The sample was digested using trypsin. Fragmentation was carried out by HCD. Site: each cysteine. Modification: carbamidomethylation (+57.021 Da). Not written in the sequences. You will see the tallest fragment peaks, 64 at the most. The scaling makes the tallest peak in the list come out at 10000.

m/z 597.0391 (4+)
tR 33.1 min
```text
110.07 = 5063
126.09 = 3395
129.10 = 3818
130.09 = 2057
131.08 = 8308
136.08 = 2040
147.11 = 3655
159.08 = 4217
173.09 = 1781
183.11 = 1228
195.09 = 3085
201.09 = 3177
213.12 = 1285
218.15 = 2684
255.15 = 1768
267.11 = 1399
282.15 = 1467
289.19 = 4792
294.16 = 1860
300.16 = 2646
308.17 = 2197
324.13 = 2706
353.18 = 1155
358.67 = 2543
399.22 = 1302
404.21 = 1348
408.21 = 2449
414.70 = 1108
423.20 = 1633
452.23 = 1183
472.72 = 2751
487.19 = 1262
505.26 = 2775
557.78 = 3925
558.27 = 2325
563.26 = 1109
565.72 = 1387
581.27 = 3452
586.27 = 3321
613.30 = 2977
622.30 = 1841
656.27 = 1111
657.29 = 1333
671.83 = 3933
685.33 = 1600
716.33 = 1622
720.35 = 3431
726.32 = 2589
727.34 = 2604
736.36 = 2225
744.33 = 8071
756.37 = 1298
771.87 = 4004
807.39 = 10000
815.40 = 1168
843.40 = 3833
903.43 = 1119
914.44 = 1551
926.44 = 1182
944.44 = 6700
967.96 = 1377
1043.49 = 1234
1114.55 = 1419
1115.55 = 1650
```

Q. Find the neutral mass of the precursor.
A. (m/z − 1.00728) × 4 = 2384.127 Da.

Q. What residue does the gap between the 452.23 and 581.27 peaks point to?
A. The residue mass of glutamate (E) is 129.04, which matches the gap of 129.04.

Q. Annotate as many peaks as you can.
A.
- 807.39: y8
- 131.08: a2
- 744.33: b7
- 944.44: y9
- 110.07: immonium H
- 289.19: y3
- 159.08: b2
- 771.87: y14++
- 671.83: y12++
- 557.78: y10++
- 843.40: b8
- 129.10: y1-H2O
- 147.11: y1
- 581.27: b6
- 720.35: y7
- 126.09: immonium K(ac)-NH3
- 201.09: AE internal
- 195.09: GH internal
- 613.30: y11-H2O++
- 505.26: y5
- 472.72: y9++
- 324.13: GHE internal
- 218.15: y2
- 300.16: EK[Acetyl] internal
- 726.32: b7-H2O
- 736.36: y13++
- 308.17: K[Acetyl]H internal
- 130.09: y1-NH3
- 136.08: immonium Y
- 294.16: VGH internal
- 622.30: y11++
- 173.09: AE-CO internal
- 1115.55: y10 isotope
- 423.20: VGHE internal
- 914.44: b9
- 282.15: EK[Acetyl]-H2O internal
- 1114.55: y10
- 267.11: HE internal
- 404.21: y4
- 399.22: VEK[Acetyl] internal
- 487.19: GHEY internal
- 1043.49: b10
- 452.23: b5
- 926.44: y9-H2O
- 563.26: b6-H2O

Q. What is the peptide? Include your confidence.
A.
  SAVGHEYVAEVEK[Acetyl]HSSQTDAAK: 0.99